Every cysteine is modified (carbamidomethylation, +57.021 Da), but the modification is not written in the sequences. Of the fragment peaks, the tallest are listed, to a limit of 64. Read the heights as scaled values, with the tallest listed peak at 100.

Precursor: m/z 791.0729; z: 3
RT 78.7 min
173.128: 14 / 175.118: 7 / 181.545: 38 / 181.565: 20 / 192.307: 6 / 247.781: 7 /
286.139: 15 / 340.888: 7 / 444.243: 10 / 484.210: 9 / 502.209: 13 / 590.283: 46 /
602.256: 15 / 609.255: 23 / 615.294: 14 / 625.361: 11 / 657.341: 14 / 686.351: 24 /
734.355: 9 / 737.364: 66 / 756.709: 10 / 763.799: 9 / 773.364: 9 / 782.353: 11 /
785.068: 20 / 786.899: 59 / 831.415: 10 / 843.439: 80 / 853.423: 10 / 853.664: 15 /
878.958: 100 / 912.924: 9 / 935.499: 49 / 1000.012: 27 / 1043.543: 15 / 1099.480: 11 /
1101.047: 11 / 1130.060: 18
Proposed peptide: LGDSELALVCSQRPASLSQSPR
How sure: 0.90
Modifications: only the fixed ones
Chemical formula: C98H167N31O35S
Theoretical neutral mass: 2370.1962 Da
Intensity explained: 58%
Backbone bonds with an ion: 10 of 21
Protein's organism: Mus musculus
Fragment annotation: y1 175.118; y12++ 657.341; y13++ 737.364; y14++ 786.899; y15++ 843.439; y16++ 878.958; y17++ 935.499; y18++ 1000.012; y19++ 1043.543; y20++ 1101.047; b3 286.139; b5 502.209; b6 615.294; p-H2O+++ 785.068

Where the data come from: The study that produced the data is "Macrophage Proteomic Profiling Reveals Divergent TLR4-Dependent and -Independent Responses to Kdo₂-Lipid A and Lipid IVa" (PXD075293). Organism of origin: Mus musculus. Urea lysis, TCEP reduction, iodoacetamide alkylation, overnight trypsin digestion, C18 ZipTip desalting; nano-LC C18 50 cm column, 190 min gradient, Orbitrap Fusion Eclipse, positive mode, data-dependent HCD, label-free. Experimental condition: strain: immortalized bone-marrow-derived macrophages (iBMDM); material: cells; genotype: wild type; treatment: Pam3CSK4 priming then transfected Kdo2-lipid A (double stimulation); time: 6 h priming then 24 h transfection. Peptides were produced with trypsin as the protease. Acquired with HCD fragmentation.